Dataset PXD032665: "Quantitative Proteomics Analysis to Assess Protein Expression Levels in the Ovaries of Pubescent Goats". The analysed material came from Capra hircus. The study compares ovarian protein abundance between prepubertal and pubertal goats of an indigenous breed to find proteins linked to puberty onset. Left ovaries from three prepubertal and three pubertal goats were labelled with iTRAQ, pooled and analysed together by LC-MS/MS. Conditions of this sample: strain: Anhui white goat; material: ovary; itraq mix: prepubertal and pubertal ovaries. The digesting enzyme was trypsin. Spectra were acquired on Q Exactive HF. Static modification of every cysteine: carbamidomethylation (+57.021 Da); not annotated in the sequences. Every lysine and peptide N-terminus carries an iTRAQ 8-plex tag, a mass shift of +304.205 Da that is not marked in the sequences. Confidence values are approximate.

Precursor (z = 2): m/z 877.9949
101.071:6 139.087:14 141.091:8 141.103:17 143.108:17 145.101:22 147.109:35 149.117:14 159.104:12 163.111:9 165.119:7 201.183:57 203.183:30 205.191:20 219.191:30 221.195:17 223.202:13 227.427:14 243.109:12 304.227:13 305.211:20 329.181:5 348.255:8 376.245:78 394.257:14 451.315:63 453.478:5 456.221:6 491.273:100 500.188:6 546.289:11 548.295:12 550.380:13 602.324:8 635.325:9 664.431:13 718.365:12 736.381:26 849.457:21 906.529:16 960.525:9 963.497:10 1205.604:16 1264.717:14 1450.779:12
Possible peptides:
- ADGSTINQNVK (prob. 0.99)
PTMs: only the fixed ones
Mass error: -1.8 ppm
Backbone bonds with an ion: 10 of 10
Observed mass: 1753.975 Da
Stretches of unproven order: none
Ions assigned: imm Q at 101.07, internal NQ at 243.11, tag ion at 305.21, internal TIN at 329.18, a1 at 348.26, b1 at 376.25, y1 at 451.32, b2 at 491.27, b3 at 548.30, y2 at 550.38, b4 at 635.33, y3 at 664.43, b5-18 at 718.37, b5 at 736.38, b6 at 849.46, y5 at 906.53, b7 at 963.50, b9 at 1205.60, y9 at 1264.72